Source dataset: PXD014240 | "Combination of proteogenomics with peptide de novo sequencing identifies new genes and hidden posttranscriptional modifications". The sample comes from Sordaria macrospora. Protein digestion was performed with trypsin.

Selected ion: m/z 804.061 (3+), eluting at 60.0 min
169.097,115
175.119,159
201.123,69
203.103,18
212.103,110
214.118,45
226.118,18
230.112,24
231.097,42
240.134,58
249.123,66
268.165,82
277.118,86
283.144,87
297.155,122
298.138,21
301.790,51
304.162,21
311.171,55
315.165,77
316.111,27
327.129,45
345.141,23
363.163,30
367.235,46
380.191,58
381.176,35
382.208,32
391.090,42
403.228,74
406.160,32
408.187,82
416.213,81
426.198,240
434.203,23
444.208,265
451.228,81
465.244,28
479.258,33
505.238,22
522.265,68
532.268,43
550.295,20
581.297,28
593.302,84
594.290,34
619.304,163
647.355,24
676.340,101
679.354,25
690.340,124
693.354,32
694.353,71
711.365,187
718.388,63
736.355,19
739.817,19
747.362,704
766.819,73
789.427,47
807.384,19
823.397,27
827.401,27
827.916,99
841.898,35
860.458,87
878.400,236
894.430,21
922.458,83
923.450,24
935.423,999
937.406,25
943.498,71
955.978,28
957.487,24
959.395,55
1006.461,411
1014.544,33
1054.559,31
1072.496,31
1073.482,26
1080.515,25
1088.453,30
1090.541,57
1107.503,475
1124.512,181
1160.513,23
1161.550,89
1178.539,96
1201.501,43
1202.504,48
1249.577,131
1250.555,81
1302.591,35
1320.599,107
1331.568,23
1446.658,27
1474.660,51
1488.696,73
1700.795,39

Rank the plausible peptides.
* GGVTEPAVPNPAAAATAGMGASEVER 99%

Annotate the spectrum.
169.097: PA internal
175.119: y1+
201.123: VT internal
203.103: TE-CO internal
212.103: PN internal
214.118: b3+
230.112: TAG internal
231.097: TE internal
240.134: PAA internal
268.165: PAV internal
297.155: b4-H2O+
298.138: EPA internal
304.162: y2+
311.171: VPN internal
315.165: b4+
345.141: GASE internal
380.191: PNPA internal
382.208: AVPN internal
403.228: y3+
416.213: a5+
426.198: b5-H2O+
444.208: b5+
451.228: PNPAA internal
479.258: PAVPN internal
522.265: PNPAAA internal
532.268: y4+
594.290: b7-H2O+
619.304: y5+
690.340: y6+
693.354: b8-H2O+
711.365: b8+
736.355: y16-NH3++
747.362: y7+
841.898: y18-NH3++
878.400: y8+
922.458: b10+
935.423: y9+
1006.461: y10+
1090.541: b12+
1107.503: y11+
1178.539: y12+
1249.577: y13+
1302.591: y14-H2O+
1320.599: y14+
1488.696: y16+